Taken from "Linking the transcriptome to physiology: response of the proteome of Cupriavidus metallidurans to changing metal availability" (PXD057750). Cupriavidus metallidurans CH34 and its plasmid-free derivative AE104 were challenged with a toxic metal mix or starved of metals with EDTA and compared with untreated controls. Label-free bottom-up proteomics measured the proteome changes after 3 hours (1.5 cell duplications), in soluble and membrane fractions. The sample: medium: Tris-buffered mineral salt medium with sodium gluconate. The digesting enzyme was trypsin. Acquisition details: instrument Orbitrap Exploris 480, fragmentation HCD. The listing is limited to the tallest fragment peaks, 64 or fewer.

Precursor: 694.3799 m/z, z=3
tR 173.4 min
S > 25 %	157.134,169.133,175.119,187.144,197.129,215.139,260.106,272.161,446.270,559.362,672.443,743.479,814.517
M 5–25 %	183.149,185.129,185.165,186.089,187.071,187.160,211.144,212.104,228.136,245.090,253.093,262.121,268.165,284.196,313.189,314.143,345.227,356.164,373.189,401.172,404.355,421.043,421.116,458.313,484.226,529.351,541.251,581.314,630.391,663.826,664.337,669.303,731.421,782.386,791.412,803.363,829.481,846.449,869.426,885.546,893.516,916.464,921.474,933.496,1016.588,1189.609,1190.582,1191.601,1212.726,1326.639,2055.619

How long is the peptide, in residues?
20 residues in total.

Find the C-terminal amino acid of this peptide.
Arginine (R)

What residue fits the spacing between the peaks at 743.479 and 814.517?
The difference is 71.038, which corresponds to alanine (A), residue mass 71.037.

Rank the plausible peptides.
[Gln->pyro-Glu]-QIMQGQISPVMAAAILTGLR (confidence 0.99)

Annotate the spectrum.
175.12: y1; 197.13: a2; 272.16: internal-LTG; 345.23: y3; 356.16: b3; 373.19: internal-IMQ; 446.27: y4; 484.23: b4; 541.25: b5; 559.36: y5; 669.30: b6; 672.44: y6; 743.48: y7; 782.39: b7; 814.52: y8; 869.43: b8; 885.55: y9; 1016.59: y10; 1212.73: y12

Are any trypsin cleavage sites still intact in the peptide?
No.

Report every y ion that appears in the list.
y1, y3, y4, y5, y6, y7, y8, y9, y10 and y12.